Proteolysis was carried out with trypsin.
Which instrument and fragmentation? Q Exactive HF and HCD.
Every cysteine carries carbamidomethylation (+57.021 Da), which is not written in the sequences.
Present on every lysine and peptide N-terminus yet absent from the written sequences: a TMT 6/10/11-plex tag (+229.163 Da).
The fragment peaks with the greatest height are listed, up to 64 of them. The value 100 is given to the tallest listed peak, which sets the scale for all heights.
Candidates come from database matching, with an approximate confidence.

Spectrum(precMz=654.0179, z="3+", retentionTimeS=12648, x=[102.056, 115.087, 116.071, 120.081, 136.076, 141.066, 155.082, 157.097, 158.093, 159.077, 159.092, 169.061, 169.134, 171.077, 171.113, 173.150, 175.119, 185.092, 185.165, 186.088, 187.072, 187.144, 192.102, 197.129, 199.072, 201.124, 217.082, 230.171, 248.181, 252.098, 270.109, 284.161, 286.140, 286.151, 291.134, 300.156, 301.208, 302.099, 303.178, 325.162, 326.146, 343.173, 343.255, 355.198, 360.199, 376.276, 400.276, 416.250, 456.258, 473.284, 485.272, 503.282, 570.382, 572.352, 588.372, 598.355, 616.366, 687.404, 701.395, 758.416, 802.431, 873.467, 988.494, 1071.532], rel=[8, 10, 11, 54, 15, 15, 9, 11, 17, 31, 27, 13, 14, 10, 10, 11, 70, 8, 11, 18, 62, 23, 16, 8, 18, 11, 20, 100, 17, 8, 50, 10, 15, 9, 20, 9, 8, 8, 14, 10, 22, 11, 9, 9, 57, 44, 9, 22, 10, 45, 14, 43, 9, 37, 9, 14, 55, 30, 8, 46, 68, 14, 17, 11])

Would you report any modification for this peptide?
Nope.

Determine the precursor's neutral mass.
From (m/z − 1.00728) × 3 we get 1959.032 Da.

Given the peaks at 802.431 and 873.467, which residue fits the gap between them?
A residue mass of 71.037, that of alanine (A), matches the observed gap of 71.036.

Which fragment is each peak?
y1 +R = 175.12, y2 +Q = 303.18, y3 +G = 360.20, y4 +I = 473.28, y5 +V = 572.35, y6 +E = 701.40, y7 +G = 758.42, b1 +W = 416.25, b2 +S = 503.28, b3 +L = 616.37, b4 +A = 687.40, b5 +D = 802.43, b6 +A = 873.47, b7 +D = 988.49, y1-NH3 = 158.09, y2-NH3 = 286.15, y3-NH3 = 343.17, y4-NH3 = 456.26, b2-H2O = 485.27, b3-H2O = 598.36, b8-H2O = 1071.53, a3 = 588.37, internal AD-CO = 159.08, internal LG = 171.11, internal GQ = 186.09, internal AD = 187.07, internal DT-H2O = 199.07, internal SL = 201.12, internal DT = 217.08, internal GEV = 286.14, internal LAD = 300.16, internal DAD = 302.10, Imm-E = 102.06, Imm-W = 159.09, intact tag = 230.17

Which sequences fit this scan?
WSLADADTLGEVIGQR
Chance of being right: 0.99

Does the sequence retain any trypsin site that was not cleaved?
No site was missed.